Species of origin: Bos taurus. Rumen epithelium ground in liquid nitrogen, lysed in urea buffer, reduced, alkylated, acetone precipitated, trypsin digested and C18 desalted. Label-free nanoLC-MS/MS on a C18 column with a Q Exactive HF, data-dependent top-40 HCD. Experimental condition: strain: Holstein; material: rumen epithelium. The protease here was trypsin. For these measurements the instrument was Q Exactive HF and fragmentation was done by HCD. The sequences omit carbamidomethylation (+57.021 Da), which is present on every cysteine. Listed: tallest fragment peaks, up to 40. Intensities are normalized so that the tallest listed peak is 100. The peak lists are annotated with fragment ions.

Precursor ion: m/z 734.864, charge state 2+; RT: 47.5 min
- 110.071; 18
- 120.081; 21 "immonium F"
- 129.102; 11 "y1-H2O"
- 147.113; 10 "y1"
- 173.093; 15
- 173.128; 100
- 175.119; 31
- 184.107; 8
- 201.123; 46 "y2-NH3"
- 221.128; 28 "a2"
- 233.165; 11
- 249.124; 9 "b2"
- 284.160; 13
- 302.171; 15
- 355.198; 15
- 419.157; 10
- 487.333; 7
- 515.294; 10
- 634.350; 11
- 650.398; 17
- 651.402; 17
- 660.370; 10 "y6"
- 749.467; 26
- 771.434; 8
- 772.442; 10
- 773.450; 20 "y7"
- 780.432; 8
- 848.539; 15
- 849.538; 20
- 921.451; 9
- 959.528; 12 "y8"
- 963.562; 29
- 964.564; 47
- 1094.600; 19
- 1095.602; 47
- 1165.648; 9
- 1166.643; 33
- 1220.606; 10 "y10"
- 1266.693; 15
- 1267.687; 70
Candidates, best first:
#1 TFTCWINSQLAK (good, 85%)
Calculated monoisotopic mass: 1467.7180 Da | Matched intensity: 21% | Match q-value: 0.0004 | From protein: Nesprin-2 (SYNE2, F1MF78) | Species: Bos taurus | Observed mass: 1467.713 Da | Stretches of unproven order: T1-F2, T3-C4, N7-A11